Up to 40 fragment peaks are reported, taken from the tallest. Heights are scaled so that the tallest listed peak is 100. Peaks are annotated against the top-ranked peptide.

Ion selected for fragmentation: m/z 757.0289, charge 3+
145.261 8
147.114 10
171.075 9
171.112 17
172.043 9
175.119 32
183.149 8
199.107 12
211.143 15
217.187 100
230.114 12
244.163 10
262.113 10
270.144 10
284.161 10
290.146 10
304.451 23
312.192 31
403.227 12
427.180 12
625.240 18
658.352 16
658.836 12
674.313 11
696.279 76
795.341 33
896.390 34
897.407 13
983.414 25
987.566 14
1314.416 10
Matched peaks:
175.119 y1
290.146 y2
403.227 y3
625.240 y4
696.279 y5
795.341 y6
896.390 y7
983.414 y8
199.107 b2
312.192 b3
171.112 a2
183.149 internal-PL-28
211.143 internal-PL
Sequence: TPLLSSLSATSNNSTVAC[Cysteinyl]IDR
Conf.: probable, 90%
Monoisotopic mass: 2268.0726 Da
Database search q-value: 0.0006
Taxon: Homo sapiens
Measured neutral mass: 2268.065 Da
Stretches of unproven order: T1-P2, L4-N13

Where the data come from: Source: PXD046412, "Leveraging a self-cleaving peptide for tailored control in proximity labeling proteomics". Sample origin: Homo sapiens. Sample conditions: material: cells; extract: streptavidin pull-down of biotinylated proteins. The protein sample was treated with trypsin for digestion. Note that the instrument was Q Exactive HF. Where isotope peaks gave a fragment's charge, it was converted to its singly charged m/z.